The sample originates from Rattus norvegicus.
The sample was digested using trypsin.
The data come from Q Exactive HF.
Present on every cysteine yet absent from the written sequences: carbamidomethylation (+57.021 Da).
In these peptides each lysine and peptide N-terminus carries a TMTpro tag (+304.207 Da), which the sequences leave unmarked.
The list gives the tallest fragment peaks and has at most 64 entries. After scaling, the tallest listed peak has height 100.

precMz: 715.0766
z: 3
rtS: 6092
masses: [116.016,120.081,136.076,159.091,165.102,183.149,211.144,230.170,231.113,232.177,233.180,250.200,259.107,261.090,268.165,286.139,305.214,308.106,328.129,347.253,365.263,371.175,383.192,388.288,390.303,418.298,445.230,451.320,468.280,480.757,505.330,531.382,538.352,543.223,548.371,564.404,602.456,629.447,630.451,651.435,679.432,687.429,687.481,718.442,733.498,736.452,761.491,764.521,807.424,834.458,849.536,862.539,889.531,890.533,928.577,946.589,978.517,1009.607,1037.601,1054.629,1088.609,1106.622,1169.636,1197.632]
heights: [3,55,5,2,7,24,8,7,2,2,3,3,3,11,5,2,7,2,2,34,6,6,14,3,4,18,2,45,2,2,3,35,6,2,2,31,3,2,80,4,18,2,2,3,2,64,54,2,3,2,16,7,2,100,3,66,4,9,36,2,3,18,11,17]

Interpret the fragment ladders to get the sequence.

Precursor (3+) at m/z 715.0766: neutral mass 2142.208 Da.

y series (read from the C-terminus; start 19.018, water plus a proton):
y1 451.320: +432.302 = K(+304.21)
y2 564.404: +113.084 = L/I
y3 679.432: +115.028 = D
y4 736.452: +57.020 = G
y5 849.536: +113.084 = L/I
y6 946.589: +97.053 = P
y7 1106.622: +160.033 = C(+57.02)
Remaining mass between the last y ion and MH+: 1036.59 = an open gap

b ladder from the N-terminus, baseline proton = 1.007:
b1 418.298: +417.291 = L/I with the terminal +304.21
b2 531.382: +113.084 = L/I
b3 630.451: +99.069 = V
b4 761.491: +131.040 = M
b5 890.533: +129.042 = E
b6 1037.601: +147.068 = F
b7 1197.632: +160.031 = C(+57.02)

The matching sequence is LLVMEFCPLGDLK, which has a calculated mass of 2142.208 Da. The masses do not tell L from I, so that choice is not read from the ladders.

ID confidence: 0.99
Assignments:
y1: 451.320
y2: 564.404
y3: 679.432
y4: 736.452
y5: 849.536
y6: 946.589
y7: 1106.622
b1: 418.298
b2: 531.382
b3: 630.451
b4: 761.491
b5: 890.533
b6: 1037.601
b7: 1197.632
y4-H2O: 718.442
y6-H2O: 928.577
y7-H2O: 1088.609
a1: 390.303
a3: 602.456
a4: 733.498
a5: 862.539
a6: 1009.607
a7: 1169.636
PL-CO internal: 183.149
PL internal: 211.144
ME internal: 261.090
PLG internal: 268.165
LGD internal: 286.139
FC internal: 308.106
CPL internal: 371.175
PLGD internal: 383.192
imm. F: 120.081
tag ion: 305.214